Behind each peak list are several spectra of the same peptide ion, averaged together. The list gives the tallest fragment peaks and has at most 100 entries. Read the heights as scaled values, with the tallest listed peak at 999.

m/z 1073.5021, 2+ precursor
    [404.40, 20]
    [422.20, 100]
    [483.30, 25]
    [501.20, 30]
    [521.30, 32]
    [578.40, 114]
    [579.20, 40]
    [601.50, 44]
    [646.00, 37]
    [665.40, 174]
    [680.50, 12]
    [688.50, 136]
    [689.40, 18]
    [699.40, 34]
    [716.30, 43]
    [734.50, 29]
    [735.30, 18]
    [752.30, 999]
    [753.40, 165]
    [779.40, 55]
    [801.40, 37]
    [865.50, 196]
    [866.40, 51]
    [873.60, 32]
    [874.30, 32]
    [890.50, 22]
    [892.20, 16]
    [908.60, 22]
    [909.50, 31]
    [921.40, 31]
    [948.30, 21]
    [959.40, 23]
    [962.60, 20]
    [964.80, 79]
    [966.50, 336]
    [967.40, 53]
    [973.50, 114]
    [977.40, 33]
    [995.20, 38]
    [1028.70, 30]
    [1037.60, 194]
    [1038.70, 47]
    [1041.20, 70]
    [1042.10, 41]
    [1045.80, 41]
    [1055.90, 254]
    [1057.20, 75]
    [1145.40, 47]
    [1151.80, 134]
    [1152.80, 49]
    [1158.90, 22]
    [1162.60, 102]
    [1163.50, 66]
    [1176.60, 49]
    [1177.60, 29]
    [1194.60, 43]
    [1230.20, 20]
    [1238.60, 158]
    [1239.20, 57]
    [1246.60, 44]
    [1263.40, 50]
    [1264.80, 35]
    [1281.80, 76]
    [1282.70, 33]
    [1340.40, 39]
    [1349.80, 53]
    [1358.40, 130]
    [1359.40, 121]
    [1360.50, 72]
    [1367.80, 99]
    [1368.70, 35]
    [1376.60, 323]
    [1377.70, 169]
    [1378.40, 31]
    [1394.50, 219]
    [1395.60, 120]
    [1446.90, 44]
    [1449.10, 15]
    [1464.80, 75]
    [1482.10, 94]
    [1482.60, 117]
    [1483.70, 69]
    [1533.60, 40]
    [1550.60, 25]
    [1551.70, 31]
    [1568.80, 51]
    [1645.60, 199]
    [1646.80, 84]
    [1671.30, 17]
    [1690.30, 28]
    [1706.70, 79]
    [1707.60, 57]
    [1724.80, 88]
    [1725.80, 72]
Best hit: TVSNVYDESNATISSGVM[Oxidation]QK - 99%
Chemical formula: C88H144N24O36S
Bonds covered: 14 of 19
Assigned peaks: y7 = 752.30, y9 = 966.50, b13-18 = 1376.60, b13 = 1394.50, y15 = 1645.60, y8 = 865.50, y10 = 1037.60, y6 = 665.40, y7+i = 753.40, y12 = 1238.60, y11 = 1151.80, b13+i = 1395.60, y14 = 1482.60, y5 = 578.40, y18^2 = 973.50, b11-18 = 1162.60, y3 = 422.20, y13 = 1367.80, b17 = 1724.80, b17-18 = 1706.70, b17+i = 1725.80, y14+i = 1483.70, b17-18+i = 1707.60, b7 = 779.40, y8+i = 866.40, b15 = 1568.80, y11+i = 1152.80, y10+i = 1038.70, y13+i = 1368.70, b9-18 = 977.40, y4 = 521.30, b15-17 = 1551.70, b5 = 501.20, b15-18 = 1550.60, b5-18 = 483.30, b8 = 908.60, b8-18 = 890.50

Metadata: The biological material was derived from Schizosaccharomyces pombe. The spectra were recorded with CID fragmentation. Fragment tolerance: 0.5 m/z.